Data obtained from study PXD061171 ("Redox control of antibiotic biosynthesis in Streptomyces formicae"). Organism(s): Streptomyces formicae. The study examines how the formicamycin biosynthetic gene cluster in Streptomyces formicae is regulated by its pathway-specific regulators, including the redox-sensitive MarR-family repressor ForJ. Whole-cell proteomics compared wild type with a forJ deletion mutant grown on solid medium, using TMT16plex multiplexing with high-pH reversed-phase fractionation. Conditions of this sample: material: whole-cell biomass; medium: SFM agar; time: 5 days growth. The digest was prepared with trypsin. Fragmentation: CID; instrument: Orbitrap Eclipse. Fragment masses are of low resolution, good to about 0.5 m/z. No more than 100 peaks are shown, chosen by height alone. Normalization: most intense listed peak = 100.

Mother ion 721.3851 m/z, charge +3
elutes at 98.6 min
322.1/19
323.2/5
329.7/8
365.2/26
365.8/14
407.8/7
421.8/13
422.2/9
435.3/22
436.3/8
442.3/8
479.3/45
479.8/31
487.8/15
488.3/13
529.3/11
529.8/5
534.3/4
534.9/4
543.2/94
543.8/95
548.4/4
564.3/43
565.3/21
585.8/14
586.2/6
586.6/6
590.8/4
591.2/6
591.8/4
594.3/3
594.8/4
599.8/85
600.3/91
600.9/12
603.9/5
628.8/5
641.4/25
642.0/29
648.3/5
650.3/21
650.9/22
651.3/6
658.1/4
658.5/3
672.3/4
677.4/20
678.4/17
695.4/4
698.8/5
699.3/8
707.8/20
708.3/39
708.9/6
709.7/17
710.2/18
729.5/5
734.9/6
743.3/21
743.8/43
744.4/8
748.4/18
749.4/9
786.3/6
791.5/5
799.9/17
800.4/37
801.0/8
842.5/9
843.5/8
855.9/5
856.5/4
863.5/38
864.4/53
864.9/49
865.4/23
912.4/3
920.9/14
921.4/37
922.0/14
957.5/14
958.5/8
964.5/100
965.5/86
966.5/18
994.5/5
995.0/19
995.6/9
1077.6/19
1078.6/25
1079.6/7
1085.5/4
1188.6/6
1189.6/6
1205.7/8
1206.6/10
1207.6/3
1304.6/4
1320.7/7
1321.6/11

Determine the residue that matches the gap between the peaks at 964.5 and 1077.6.
The peaks are 113.1 apart, matching leucine or isoleucine (L/I) with residue mass 113.1.

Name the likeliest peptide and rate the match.
[+304.2071]-HSEALDQLTDALEIFR 0.99

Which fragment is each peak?
y2: 322.1
y3: 435.3
y4: 564.3
y5: 677.4
y6: 748.4
y7: 863.5
y8: 964.5
y9: 1077.6
y10: 1205.7
y11: 1320.7
b1: 442.3
b2: 529.3
b3: 658.5
b4: 729.5
b4++: 365.2
b5: 842.5
b5++: 421.8
b6: 957.5
b6++: 479.3
b7: 1085.5
b7++: 543.2
b8++: 600.3
b9++: 650.3
b10++: 708.3
b11++: 743.8
b12++: 800.4
b13++: 864.4
b14++: 921.4
b15++: 995.0
b9-H2O++ or b3-NH3: 641.4
y3 iso1: 436.3
y4 iso1: 565.3
y6 iso1: 749.4
b6 iso1: 958.5

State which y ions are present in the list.
y2, y3, y4, y5, y6, y7, y8, y9, y10 and y11.